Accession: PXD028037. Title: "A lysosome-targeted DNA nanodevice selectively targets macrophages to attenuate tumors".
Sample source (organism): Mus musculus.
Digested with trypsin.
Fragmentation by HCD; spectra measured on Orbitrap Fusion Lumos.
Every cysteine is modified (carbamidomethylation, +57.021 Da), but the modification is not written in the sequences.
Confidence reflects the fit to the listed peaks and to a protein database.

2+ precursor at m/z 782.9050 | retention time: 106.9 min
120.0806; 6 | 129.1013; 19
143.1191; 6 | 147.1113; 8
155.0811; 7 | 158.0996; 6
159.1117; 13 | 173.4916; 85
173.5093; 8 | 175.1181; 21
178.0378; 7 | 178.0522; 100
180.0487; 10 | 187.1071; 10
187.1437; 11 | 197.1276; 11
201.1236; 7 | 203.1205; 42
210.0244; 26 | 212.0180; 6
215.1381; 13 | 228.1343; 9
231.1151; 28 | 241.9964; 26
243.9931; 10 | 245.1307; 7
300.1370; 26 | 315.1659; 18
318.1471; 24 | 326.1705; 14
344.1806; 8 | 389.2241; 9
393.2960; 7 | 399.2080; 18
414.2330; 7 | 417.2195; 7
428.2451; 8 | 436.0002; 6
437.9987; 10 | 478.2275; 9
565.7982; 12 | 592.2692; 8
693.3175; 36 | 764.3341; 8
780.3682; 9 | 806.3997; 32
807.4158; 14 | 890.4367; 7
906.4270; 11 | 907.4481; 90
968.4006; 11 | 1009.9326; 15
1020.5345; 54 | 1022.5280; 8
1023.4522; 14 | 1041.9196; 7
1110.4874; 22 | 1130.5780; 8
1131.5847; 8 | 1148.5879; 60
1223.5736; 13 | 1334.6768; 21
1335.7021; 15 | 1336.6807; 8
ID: MVSVQITLTNTSDR (confidence 99%)
Formula: C64H113N19O24S | Calculated monoisotopic mass: 1563.7927 Da | Bonds covered: 10 of 13 | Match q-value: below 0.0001 | Protein match: AP-3 complex subunit beta-1 (Ap3b1, Q9Z1T1) | Protein positions: 910-923 | Taxon: Mus musculus | Stretches of unproven order: M1-V2, T11-D13
Ions assigned: 159.1117 (int(VS-28)) | 175.1181 (y1) | 187.1071 (int(VS)) | 187.1437 (int(IT-28)) | 197.1276 (int(IT-18)) | 203.1205 (a2) | 215.1381 (int(IT)) | 228.1343 (int(VQ)) | 231.1151 (b2) | 300.1370 (b3-18) | 315.1659 (int(SVQ)) | 318.1471 (b3) | 389.2241 (a4) | 399.2080 (b4-18) | 414.2330 (int(VSVQ)) | 417.2195 (b4) | 478.2275 (y4) | 565.7982 (y10-18(2+)) | 592.2692 (y5) | 693.3175 (y6) | 806.3997 (y7) | 890.4367 (y8-17) | 907.4481 (y8) | 1020.5345 (y9) | 1130.5780 (y10-18) | 1131.5847 (y10-17) | 1148.5879 (y10) | 1334.6768 (y12)